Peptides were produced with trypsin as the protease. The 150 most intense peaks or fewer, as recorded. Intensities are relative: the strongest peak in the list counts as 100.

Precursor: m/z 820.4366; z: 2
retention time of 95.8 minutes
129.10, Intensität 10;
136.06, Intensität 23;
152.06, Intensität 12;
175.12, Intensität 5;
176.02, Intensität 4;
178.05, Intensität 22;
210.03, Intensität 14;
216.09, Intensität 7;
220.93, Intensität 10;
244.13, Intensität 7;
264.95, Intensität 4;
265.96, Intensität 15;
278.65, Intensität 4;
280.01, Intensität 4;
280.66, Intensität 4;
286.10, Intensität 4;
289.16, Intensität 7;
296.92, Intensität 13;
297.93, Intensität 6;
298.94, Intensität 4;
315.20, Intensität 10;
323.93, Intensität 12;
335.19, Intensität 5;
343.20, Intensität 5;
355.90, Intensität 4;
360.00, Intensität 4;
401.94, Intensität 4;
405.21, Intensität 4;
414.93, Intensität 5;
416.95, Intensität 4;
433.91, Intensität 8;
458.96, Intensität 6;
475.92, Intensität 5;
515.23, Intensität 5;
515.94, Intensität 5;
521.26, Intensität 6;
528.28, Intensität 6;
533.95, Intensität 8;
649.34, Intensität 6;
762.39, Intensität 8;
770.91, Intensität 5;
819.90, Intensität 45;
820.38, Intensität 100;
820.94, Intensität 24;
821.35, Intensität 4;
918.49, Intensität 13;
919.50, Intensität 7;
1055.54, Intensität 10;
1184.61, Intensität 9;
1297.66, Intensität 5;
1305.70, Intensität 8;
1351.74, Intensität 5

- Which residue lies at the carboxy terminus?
  Lysine (K)

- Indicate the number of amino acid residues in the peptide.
  16 residues long.

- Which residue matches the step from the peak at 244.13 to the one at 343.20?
  They sit 99.07 apart, and that matches valine (V) (residue mass 99.07).

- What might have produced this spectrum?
  VSGVIEHGLNIADTSK (firm, 99%)

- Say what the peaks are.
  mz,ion
129.10,y1-H2O
244.13,b3
315.20,a4
335.19,y3
343.20,b4
521.26,y5
528.28,y10²⁺
649.34,y12²⁺
762.39,y15-NH3²⁺
770.91,y15²⁺
918.49,y9
1055.54,y10
1184.61,y11
1297.66,y12
1305.70,b13